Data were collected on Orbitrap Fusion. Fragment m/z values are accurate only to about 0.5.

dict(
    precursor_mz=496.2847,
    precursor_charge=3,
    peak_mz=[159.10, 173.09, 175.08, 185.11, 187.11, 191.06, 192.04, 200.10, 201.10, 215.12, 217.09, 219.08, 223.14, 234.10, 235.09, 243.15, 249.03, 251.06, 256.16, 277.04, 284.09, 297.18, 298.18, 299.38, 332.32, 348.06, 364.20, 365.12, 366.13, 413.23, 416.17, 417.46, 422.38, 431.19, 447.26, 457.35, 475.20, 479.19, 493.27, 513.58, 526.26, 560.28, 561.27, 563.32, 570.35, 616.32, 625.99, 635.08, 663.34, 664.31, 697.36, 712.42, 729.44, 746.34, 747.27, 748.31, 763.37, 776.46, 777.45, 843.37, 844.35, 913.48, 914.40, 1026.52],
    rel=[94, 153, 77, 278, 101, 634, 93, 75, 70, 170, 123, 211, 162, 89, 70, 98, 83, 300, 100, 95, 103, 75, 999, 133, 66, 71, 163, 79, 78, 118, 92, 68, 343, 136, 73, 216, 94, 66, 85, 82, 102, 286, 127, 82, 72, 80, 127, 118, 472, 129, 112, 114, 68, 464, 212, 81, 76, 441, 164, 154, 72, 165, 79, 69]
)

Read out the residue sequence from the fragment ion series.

The 3+ precursor at m/z 496.2847 corresponds to a neutral mass of 1485.832 Da.

In the y series, reading runs from the C-terminus and begins at water plus a proton (19.018):
y 185.11: +166.09 = unidentified residues
y 298.18: +113.07 = L/I
y 413.23: +115.05 = D
y 526.26: +113.03 = L/I
y 663.34: +137.08 = H
y 776.46: +113.12 = L/I
y 913.48: +137.02 = H
y 1026.52: +113.04 = L/I
Interval from the last y ion to the full peptide (MH+): 460.32 = unidentified residues

We read the b series from the N-terminus, starting from a proton (1.007):
b2 219.08: +218.07 = a gap, perhaps A + F, or A + M(+15.99), or M + S
b3 348.06: +128.98 = E

Joining the ladders at b 348.06 and y 1026.52: 113.27 = L/I

Sequence with mass gaps: (218.07 Da)ELLHLHLDL(166.09 Da). L is written for L/I.

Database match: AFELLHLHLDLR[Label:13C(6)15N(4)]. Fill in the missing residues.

AF accounts for the 218.07 gap (calc. 218.106).
R[Label:13C(6)15N(4)] accounts for the 166.09 gap (calc. 166.109).
Its calculated mass is 1485.833 Da, and the precursor gives 1485.832.

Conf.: 0.99
Peak labels:
- 185.11: y1
- 191.06: a2
- 219.08: b2
- 298.18: y2
- 332.32: y5^2
- 348.06: b3
- 413.23: y3
- 457.35: y7^2
- 526.26: y4
- 570.35: y9^2
- 625.99: y10-18^2
- 635.08: y10^2
- 663.34: y5
- 664.31: y5 M+1
- 776.46: y6
- 777.45: y6 M+1
- 913.48: y7
- 914.40: y7 M+1
- 1026.52: y8